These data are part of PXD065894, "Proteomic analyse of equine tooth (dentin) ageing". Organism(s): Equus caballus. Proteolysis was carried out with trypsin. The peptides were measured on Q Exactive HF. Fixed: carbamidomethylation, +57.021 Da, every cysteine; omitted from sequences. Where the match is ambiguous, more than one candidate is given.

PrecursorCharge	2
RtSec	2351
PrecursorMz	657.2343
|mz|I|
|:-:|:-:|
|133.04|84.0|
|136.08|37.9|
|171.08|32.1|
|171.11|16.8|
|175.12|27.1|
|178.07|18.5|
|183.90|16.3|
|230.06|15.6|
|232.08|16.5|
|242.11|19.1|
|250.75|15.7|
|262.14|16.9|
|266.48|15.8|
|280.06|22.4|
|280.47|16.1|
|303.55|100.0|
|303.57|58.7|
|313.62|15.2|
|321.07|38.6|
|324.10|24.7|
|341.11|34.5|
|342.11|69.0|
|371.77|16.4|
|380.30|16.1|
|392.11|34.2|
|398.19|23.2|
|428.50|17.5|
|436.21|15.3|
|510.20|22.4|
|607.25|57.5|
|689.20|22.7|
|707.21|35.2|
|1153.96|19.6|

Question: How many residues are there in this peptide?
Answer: Residues: 11.

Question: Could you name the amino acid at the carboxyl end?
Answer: Tyrosine, Y.

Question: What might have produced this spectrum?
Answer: CCAEADPPACY (99%)

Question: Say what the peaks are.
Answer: 133.04 is a1, 136.08 is immonium Y, 232.08 is int CA, 321.07 is b2, 324.10 is y2-H2O, 342.11 is y2, 392.11 is b3, 510.20 is y4, 607.25 is y5, 689.20 is b6-H2O, 707.21 is b6

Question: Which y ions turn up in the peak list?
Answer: y2, y4 and y5.